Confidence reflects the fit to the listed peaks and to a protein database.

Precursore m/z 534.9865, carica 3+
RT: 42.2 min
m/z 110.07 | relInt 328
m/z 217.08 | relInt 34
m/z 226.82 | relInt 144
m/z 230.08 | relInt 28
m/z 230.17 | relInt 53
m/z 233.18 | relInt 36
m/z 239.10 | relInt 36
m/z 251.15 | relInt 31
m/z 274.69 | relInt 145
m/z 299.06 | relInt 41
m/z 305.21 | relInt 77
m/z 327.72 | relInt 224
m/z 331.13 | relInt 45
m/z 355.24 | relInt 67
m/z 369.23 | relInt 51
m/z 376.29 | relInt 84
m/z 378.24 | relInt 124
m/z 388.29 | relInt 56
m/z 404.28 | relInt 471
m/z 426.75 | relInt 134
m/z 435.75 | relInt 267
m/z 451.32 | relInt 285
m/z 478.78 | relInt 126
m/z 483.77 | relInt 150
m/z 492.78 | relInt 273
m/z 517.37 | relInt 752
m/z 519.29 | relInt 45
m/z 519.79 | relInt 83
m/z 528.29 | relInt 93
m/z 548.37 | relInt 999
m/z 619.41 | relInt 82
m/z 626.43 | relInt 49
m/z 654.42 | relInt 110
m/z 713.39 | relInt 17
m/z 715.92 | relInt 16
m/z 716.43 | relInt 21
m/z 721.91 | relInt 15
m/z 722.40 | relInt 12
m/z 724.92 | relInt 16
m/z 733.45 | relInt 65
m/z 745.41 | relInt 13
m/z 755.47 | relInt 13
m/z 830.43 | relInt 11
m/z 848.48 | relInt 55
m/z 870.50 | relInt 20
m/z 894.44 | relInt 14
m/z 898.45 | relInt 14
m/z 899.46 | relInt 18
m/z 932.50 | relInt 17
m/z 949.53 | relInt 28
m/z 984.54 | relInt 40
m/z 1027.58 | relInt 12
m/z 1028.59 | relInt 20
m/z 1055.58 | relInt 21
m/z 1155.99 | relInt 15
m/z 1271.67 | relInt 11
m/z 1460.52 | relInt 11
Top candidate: [+304.2071]-VIHTDNAPK[+304.2071], very high
Elemental formula: C59[13C]14H121N15[15N]4O20; Monoisotopic mass: 1601.9386 Da; Mass error: -0.6 ppm; Backbone bonds with an ion: 8 of 8; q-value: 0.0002; Taxon: Bdellovibrio bacteriovorus; Observed mass: 1601.938 Da
Annotated peaks:
m/z 110.07 | relInt 328 | label imm(H)
m/z 217.08 | relInt 34 | label TD internal
m/z 226.82 | relInt 144 | label ?
m/z 230.08 | relInt 28 | label DN internal
m/z 230.17 | relInt 53 | label ?
m/z 233.18 | relInt 36 | label ?
m/z 239.10 | relInt 36 | label ?
m/z 251.15 | relInt 31 | label IH internal
m/z 274.69 | relInt 145 | label y2++
m/z 299.06 | relInt 41 | label ?
m/z 305.21 | relInt 77 | label tag ion
m/z 327.72 | relInt 224 | label b3++
m/z 331.13 | relInt 45 | label TDN internal
m/z 355.24 | relInt 67 | label ?
m/z 369.23 | relInt 51 | label b4-H2O++
m/z 376.29 | relInt 84 | label a1
m/z 378.24 | relInt 124 | label b4++
m/z 388.29 | relInt 56 | label ?
m/z 404.28 | relInt 471 | label b1
m/z 426.75 | relInt 134 | label b5-H2O++
m/z 435.75 | relInt 267 | label b5++
m/z 451.32 | relInt 285 | label y1
m/z 478.78 | relInt 126 | label ?
m/z 483.77 | relInt 150 | label b6-H2O++
m/z 492.78 | relInt 273 | label b6++
m/z 517.37 | relInt 752 | label b2
m/z 519.29 | relInt 45 | label b7-H2O++
m/z 519.79 | relInt 83 | label ?
m/z 528.29 | relInt 93 | label b7++
m/z 548.37 | relInt 999 | label y2
m/z 619.41 | relInt 82 | label y3
m/z 626.43 | relInt 49 | label a3
m/z 654.42 | relInt 110 | label b3
m/z 713.39 | relInt 17 | label ?
m/z 715.92 | relInt 16 | label ?
m/z 716.43 | relInt 21 | label y4-NH3
m/z 721.91 | relInt 15 | label ?
m/z 722.40 | relInt 12 | label ?
m/z 724.92 | relInt 16 | label ?
m/z 733.45 | relInt 65 | label y4
m/z 745.41 | relInt 13 | label ?
m/z 755.47 | relInt 13 | label b4
m/z 830.43 | relInt 11 | label ?
m/z 848.48 | relInt 55 | label y5
m/z 870.50 | relInt 20 | label b5
m/z 894.44 | relInt 14 | label ?
m/z 898.45 | relInt 14 | label ?
m/z 899.46 | relInt 18 | label ?
m/z 932.50 | relInt 17 | label y6-NH3
m/z 949.53 | relInt 28 | label y6
m/z 984.54 | relInt 40 | label b6
m/z 1027.58 | relInt 12 | label ?
m/z 1028.59 | relInt 20 | label ?
m/z 1055.58 | relInt 21 | label b7
m/z 1155.99 | relInt 15 | label ?
m/z 1271.67 | relInt 11 | label ?
m/z 1460.52 | relInt 11 | label ?

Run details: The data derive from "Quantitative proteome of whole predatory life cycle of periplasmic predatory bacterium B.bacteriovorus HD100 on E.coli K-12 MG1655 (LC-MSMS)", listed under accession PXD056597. Organism: Bdellovibrio bacteriovorus HD100. The sample: strain: HD100 and K-12 MG1655; material: cell pellet; genotype: wild type; medium: Ca/HEPES buffer. The digestion used trypsin. Note that the instrument was Orbitrap Fusion Lumos.